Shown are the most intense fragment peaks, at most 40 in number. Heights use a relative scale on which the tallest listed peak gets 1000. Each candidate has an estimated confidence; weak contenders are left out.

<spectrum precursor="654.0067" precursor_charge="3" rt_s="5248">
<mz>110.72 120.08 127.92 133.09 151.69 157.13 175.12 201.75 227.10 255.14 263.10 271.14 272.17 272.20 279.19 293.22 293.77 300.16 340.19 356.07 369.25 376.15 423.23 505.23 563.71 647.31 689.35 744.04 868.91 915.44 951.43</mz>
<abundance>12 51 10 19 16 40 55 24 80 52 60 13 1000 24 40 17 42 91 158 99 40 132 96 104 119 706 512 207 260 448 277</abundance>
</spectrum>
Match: LADFLEPELITAPYDPR (90%)
Modified residues: none
Chemical formula: C91H138N20O28
Bond coverage: 6 of 16
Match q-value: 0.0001
Protein: Uncharacterized protein (CHLRE_06g304350v5, A8IN92)
Location: 69-85
Species: Chlamydomonas reinhardtii
Residues the ladder does not order: L1-D3, F4-E6, P7-E8, L9-A12, P13-D15
Fragment matches:
- 175.12: y1
- 272.17: y2
- 647.31: y5
- 300.16: b3
- 689.35: b6
- 915.44: b8
- 255.14: y2-NH3
- 157.13: a2
- 227.10: int. EP
- 263.10: int. DF
- 340.19: int. LEP
- 376.15: int. PYD
- 505.23: int. DFLE
- 120.08: immonium F

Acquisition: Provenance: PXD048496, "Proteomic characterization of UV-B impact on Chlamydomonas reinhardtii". The sample was taken from Chlamydomonas reinhardtii. Experimental condition: material: cells, membrane-enriched pellet; treatment: control (UV-B blocked); time: 16 h; medium: High Salt Medium. For digestion, trypsin was used. Acquisition instrument: Q Exactive HF.